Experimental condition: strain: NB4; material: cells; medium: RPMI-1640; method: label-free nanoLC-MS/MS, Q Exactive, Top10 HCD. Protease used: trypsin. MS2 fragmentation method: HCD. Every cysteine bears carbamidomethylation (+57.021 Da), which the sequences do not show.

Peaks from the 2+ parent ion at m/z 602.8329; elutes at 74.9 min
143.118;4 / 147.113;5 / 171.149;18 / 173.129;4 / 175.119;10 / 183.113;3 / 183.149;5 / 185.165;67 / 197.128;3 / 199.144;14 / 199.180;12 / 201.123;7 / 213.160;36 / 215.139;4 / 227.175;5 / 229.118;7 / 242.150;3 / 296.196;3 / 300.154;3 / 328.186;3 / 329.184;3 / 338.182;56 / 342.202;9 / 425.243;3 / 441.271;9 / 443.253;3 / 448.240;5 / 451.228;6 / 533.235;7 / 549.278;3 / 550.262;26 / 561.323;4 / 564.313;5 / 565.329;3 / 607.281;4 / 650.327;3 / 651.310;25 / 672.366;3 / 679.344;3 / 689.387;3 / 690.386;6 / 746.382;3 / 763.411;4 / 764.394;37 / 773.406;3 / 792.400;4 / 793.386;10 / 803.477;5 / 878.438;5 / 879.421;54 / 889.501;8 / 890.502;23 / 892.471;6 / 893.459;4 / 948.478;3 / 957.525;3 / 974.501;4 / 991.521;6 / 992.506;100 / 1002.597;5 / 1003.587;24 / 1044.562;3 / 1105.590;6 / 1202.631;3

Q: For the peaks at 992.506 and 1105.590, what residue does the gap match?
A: The match is leucine or isoleucine (L/I): gap 113.084, residue mass 113.084.

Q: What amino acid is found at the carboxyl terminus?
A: R = arginine.

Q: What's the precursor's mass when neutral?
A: Subtract 1.00728 from the m/z and multiply the result by 2: 1203.651 Da.

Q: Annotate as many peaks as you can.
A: 175.119 y1, 338.182 y2, 550.262 y4, 651.310 y5, 764.394 y6, 879.421 y7, 992.506 y8, 1105.590 y9, 213.160 b2, 441.271 b4, 533.235 y4-NH3, 746.382 y6-H2O, 974.501 y8-H2O, 185.165 a2, 197.128 LT-H2O internal, 199.180 IL-CO internal, 201.123 LD-CO internal, 215.139 LT internal, 227.175 IL internal, 229.118 LD internal, 342.202 ILD internal, 443.253 LDLT internal

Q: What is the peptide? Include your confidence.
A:
1. VILDLTPN[+0.9840]YR | 99%

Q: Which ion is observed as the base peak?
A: m/z 992.506 = y8; the last 8 residues (LDLTPNYR), charge 1+.

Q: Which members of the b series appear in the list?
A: b2 and b4.